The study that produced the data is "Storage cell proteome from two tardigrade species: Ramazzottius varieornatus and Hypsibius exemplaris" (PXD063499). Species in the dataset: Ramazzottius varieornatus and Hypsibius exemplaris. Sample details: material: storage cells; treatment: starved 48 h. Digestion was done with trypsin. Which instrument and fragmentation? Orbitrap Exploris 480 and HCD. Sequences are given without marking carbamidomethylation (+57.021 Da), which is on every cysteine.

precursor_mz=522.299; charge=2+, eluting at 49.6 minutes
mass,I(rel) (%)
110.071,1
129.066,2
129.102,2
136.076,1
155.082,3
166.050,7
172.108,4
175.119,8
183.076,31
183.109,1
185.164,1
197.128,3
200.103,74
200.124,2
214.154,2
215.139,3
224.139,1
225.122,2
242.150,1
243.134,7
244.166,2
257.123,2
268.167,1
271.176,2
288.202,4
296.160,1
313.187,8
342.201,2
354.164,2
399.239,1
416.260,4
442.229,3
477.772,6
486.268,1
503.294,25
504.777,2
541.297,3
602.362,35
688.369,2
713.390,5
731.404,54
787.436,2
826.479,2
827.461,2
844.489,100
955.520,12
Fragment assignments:
- 175.12: y1 +R
- 288.20: y2 +I
- 416.26: y3 +Q
- 503.29: y4 +S
- 602.36: y5 +V
- 731.40: y6 +E
- 844.49: y7 +L
- 200.10: b2 +AQ
- 313.19: b3 +L
- 442.23: b4 +E
- 541.30: b5 +V
- 271.18: y2-NH3
- 399.24: y3-NH3
- 486.27: y4-NH3
- 713.39: y6-H2O
- 826.48: y7-H2O
- 827.46: y7-NH3
- 955.52: y8-NH3
- 477.77: y8-H2O++
- 183.08: b2-NH3
- 296.16: b3-NH3
- 172.11: a2
- 214.15: internal QL-CO
- 215.14: internal LE-CO
- 225.12: internal LE-H2O
- 242.15: internal QL
- 243.13: internal LE
- 342.20: internal LEV
Rank 1: AQLEVSQIR, probability 0.90
Modifications: none; Cleavages seen: 7 of 8; Neutral mass: 1042.583 Da